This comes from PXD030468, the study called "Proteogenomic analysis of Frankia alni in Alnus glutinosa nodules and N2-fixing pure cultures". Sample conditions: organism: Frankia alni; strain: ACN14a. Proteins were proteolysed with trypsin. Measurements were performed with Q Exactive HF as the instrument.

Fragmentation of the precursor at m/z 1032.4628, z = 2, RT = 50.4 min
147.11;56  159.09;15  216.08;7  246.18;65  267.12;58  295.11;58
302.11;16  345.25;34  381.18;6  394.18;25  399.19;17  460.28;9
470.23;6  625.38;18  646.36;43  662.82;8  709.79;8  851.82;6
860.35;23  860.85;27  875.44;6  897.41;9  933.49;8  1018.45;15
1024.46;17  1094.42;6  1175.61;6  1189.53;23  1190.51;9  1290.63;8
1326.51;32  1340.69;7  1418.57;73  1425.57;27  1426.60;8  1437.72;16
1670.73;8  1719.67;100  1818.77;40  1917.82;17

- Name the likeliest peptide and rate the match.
  MYVTMDRYENDWDVVK, 99%

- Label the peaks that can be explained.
  147.11: y1, 246.18: y2, 345.25: y3, 460.28: y4, 646.36: y5, 1670.73: y13, 295.11: b2, 394.18: b3, 1418.57: b11, 709.79: b11^2, 1719.67: b13, 860.35: b13^2, 1917.82: b15, 851.82: b13-NH3^2, 267.12: a2, 302.11: internal DW, 159.09: Imm-W, 860.85: b13^2 iso1